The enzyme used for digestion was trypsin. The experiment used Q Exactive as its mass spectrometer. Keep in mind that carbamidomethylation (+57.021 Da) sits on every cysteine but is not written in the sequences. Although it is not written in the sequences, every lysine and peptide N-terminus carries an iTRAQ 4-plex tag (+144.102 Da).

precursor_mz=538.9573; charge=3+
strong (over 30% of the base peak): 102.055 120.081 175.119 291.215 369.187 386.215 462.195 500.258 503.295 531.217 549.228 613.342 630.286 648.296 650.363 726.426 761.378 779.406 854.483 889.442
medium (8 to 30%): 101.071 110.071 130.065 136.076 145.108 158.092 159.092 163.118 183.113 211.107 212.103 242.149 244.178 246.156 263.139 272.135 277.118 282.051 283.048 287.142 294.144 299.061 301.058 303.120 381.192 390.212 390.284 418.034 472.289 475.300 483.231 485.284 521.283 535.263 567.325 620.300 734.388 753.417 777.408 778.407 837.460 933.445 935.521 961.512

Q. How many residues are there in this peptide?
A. Peptide length = 13 residues.

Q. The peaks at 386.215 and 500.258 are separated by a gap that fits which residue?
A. That is a gap of 114.043, so it matches asparagine (N) (residue mass 114.043).

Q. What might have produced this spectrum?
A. SDDSVIQLLNPNR 0.99

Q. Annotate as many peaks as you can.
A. 101.07 (immonium Q); 145.11 (intact tag); 158.09 (y1-NH3); 175.12 (y1); 212.10 (internal NP); 242.15 (internal IQ); 272.14 (y2-NH3); 369.19 (y3-NH3); 386.22 (y3); 462.20 (b3); 483.23 (y4-NH3); 500.26 (y4); 531.22 (b4-H2O); 549.23 (b4); 613.34 (y5); 620.30 (a5); 630.29 (b5-H2O); 648.30 (b5); 726.43 (y6); 761.38 (b6); 837.46 (y7-NH3); 854.48 (y7); 889.44 (b7)

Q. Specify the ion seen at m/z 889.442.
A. Ion b7 is the peak at m/z 889.442: the first 7 residues (SDDSVIQ), charge 1+.

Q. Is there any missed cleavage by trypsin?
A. Zero missed sites.

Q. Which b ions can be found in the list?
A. b3, b4, b5, b6 and b7.